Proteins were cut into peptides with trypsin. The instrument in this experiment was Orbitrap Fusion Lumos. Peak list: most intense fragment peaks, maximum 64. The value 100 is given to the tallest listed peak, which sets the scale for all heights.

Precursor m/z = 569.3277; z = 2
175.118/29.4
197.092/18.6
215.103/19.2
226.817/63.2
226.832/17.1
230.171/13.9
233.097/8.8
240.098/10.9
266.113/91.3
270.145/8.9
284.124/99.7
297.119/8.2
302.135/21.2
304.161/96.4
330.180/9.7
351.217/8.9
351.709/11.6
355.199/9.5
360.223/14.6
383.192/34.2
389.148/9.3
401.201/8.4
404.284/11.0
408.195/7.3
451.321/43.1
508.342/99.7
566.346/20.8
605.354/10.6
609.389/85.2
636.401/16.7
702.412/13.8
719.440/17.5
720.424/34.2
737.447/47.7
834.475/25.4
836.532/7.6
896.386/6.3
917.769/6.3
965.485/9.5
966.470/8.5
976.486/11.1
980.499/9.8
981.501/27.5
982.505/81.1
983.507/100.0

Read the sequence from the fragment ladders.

Charge 2+ and m/z 569.3277 put the neutral mass of the precursor at 1136.641 Da.

From the C-terminus, the y series, with water plus one proton (19.018) as its origin:
y1 451.321: +432.303 = K(+304.21)
y2 508.342: +57.021 = G
y3 609.389: +101.047 = T
y4 737.447: +128.058 = Q
Last y ion to MH+: 400.20 = unidentified residues

b series (read from the N-terminus; start 1.007, a proton):
b2 215.103: +214.096 = a gap consistent with D + V
b3 302.135: +87.032 = S
b4 401.201: +99.066 = V

Combined: [gap 214.096]SVQTGK[TMTpro]. These steps give only the mass of each gap.

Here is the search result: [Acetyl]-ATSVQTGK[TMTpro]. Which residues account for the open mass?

- [Acetyl]-AT: calculated 214.095, observed 214.096
Total: 1136.636 Da calculated, 1136.641 Da from the precursor.

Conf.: high, 99%
Identified fragments: b2-H2O = 197.092 | b2 = 215.103 | b3-H2O = 284.124 | b3 = 302.135 | y4-H2O²⁺ = 360.223 | b4-H2O = 383.192 | b4 = 401.201 | y1 = 451.321 | y2 = 508.342 | y3 = 609.389 | y4-H2O = 719.440 | y4-NH3 = 720.424 | y4 = 737.447